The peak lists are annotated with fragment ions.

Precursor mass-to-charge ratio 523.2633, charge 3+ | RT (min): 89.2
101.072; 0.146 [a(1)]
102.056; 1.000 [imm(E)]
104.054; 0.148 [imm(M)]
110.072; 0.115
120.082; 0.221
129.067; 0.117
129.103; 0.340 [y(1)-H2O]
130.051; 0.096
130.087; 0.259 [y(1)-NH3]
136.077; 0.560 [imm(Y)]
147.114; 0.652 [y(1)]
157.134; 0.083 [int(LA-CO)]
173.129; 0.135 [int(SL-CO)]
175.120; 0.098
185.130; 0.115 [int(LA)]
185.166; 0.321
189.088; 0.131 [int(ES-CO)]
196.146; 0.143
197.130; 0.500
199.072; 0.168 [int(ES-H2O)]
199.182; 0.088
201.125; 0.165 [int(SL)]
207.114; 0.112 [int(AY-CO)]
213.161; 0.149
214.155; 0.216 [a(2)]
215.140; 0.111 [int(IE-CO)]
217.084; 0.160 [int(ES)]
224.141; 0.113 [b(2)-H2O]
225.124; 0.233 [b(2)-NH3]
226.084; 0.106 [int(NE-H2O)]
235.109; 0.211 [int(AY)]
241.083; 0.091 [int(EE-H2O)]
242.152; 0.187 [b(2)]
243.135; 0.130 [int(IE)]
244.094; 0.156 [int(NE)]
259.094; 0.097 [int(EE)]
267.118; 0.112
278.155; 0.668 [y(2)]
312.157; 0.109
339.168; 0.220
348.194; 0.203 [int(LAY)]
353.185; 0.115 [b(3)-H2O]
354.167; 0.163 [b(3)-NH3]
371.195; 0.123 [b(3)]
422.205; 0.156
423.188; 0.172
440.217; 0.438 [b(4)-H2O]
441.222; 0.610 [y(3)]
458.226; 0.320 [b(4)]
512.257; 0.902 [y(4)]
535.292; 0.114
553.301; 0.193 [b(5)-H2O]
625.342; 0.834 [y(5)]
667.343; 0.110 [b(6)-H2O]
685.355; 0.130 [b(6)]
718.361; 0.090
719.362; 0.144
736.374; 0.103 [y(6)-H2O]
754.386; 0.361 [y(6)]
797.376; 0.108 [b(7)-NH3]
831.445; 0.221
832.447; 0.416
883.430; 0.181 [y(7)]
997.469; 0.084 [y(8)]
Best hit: QIESLNEELAYMK
Certainty: confident
Chemical formula: C68H110N16O24S; Theoretical neutral mass: 1566.7600 Da; Precursor error: +5.2 ppm; Intensity explained: 76%; Bond coverage: 11 of 12; Residues the ladder does not order: Q1-I2

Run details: This sample is of Homo sapiens origin. Recorded for this sample: material: saliva; clinical group: healthy; fraction: 3. The peptide ions were fragmented by HCD.